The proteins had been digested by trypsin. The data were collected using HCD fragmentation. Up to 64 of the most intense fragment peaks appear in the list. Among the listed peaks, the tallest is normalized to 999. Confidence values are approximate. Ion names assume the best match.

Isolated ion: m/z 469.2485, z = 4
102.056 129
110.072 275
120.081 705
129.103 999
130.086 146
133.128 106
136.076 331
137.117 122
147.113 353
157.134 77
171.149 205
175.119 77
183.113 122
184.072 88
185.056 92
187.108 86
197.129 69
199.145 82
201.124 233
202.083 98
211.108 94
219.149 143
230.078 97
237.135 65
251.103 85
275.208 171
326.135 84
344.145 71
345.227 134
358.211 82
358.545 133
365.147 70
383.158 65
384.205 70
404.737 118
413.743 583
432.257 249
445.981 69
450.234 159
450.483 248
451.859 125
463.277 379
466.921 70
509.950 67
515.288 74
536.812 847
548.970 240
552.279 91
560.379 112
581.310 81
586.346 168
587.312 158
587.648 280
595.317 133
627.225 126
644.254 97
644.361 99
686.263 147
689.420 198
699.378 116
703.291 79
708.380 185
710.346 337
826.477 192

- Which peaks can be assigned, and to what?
  102.056 → immonium E
110.072 → immonium H
120.081 → immonium F
129.103 → y1-H2O+
130.086 → y1-NH3+
147.113 → y1+
202.083 → a2+
230.078 → b2+
237.135 → int VH
275.208 → y2+
326.135 → int EDV-H2O
344.145 → int EDV
358.211 → y9+++
384.205 → int FVH
404.737 → y7-H2O++
413.743 → y7++
463.277 → y8++
515.288 → y13+++
536.812 → y9++
548.970 → y14+++
560.379 → y5+
586.346 → y10++
587.312 → y15+++
587.648 → y15+++ M+1
686.263 → b6-NH3+
689.420 → y6+
699.378 → y12-H2O++
703.291 → b6+
708.380 → y12++
826.477 → y7+

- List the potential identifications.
  NDTKEDVFVHQ(+0.98)TAIKK
Confidence in the match: 99%

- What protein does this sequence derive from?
  Y-box-binding protein 1 (YBX1, P67809), residues 78 to 93; it is shared, with other genes numbering 1.

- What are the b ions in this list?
  b2 and b6.

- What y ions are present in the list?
  y1, y2, y5, y6, y7, y8, y9, y10, y12, y13, y14 and y15.